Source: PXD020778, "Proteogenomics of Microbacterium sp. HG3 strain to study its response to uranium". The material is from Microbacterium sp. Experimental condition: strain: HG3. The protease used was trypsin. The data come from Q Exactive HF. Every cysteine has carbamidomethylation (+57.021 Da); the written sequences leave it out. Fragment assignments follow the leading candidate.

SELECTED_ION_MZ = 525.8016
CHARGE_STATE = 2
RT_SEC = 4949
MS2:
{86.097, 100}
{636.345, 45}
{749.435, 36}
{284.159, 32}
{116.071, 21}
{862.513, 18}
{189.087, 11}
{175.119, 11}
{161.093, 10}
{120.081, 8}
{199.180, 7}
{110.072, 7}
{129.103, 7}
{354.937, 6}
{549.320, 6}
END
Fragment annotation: {"175.119": "y1", "549.320": "y4", "636.345": "y5", "749.435": "y6", "862.513": "y7", "189.087": "b2", "284.159": "b3-H2O", "161.093": "a2", "86.097": "immonium L/I", "120.081": "immonium F"}
Best hit: STLLSNLFR
Chance of being right: 99%
Mods: none | Theoretical neutral mass: 1049.5869 Da | Error: +1.6 ppm | Residues whose order the peaks leave open: S1-T2, N6-F8